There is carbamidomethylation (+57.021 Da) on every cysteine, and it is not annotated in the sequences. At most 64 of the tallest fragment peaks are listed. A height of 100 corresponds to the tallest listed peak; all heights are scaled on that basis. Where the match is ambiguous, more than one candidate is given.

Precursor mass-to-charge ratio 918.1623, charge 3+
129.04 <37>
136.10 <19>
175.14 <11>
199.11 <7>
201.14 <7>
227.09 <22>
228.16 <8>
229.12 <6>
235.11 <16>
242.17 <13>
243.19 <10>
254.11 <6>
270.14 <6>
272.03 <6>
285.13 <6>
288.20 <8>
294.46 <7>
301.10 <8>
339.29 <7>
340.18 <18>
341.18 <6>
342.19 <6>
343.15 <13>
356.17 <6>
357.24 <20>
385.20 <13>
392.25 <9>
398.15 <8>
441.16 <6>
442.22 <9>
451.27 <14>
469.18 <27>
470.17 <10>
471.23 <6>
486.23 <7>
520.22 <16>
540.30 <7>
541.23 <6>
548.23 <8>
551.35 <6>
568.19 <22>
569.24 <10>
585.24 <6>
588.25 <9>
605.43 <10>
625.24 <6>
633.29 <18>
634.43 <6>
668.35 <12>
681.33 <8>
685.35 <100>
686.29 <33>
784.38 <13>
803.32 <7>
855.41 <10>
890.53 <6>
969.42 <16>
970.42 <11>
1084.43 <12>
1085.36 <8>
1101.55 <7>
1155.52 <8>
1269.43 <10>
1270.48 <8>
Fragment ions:
- 136.10: imm(Y)
- 175.14: y1
- 242.17: b2
- 270.14: y2-18
- 288.20: y2
- 340.18: b3-17
- 343.15: y5^2
- 357.24: b3
- 442.22: a4
- 451.27: y3
- 588.25: y4
- 633.29: b5
- 634.43: b5+i
- 668.35: y5-17
- 685.35: y5
- 686.29: y5+i
- 784.38: y6
- 855.41: y7
- 969.42: y8
- 970.42: y8+i
- 1084.43: y9
- 1085.36: y9+i
- 1101.55: b9
- 1155.52: y10
Leading candidate: LKDLYPELEVIGINADNAVPHYLR - secure
Chemical formula: C126H198N32O37 | Matched intensity: 50% | Backbone bonds with an ion: 14 of 23 | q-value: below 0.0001 | Residues the ladder does not order: L1-K2, L4-Y5, P6-E9, V10-N14

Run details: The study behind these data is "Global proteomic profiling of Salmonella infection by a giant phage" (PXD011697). The sample was prepared from Salmonella phage SPN3US. Sample details: material: cells; medium: M9CA medium with glucose. Enzyme: trypsin. Instrument = Orbitrap Fusion Lumos. Fragment masses are of low resolution, good to about 0.5 m/z.